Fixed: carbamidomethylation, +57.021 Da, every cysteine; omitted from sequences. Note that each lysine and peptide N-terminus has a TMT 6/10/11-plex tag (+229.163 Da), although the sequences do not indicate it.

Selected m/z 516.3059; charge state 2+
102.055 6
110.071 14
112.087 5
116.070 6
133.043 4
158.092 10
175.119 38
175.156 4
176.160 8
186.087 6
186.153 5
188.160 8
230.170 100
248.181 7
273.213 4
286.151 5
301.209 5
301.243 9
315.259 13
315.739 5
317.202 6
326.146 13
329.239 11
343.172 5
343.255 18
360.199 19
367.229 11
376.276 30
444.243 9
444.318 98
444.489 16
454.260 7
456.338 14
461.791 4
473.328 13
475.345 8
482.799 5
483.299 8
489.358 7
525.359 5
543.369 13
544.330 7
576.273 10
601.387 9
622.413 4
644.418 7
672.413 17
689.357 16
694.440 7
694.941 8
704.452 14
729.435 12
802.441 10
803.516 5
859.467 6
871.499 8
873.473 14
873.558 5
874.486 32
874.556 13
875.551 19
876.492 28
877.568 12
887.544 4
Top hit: LLSEGQR (prob. 0.99)
Modifications: only the fixed ones
Matched intensity: 37%
Bonds covered: 6 of 6
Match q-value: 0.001
Protein match: Dipeptidyl peptidase 2 (Dpp7, Q9EPB1)
Taxon: Rattus norvegicus
Residues whose order the peaks leave open: none
Peak annotations: immonium E 102.055; immonium R-NH3 112.087; y1-NH3 158.092; y1 175.119; whole tag 230.170; y2-NH3 286.151; a1 315.259; y3-NH3 343.172; b1 343.255; y3 360.199; b2 456.338; b3-H2O 525.359; b3 543.369; y5 576.273; a4 644.418; b4 672.413; y6 689.357; b5 729.435

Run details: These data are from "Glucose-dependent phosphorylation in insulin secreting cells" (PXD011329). Species sampled: Rattus norvegicus. Recorded for this sample: strain: INS-1E; material: cell lysate; medium: Krebs-Ringer bicarbonate HEPES buffer; multiplexed conditions: high glucose 16.7 mM and low glucose 2.5 mM at 5, 30 and 60 min. Digested with trypsin. Note that the instrument was LTQ Orbitrap Elite.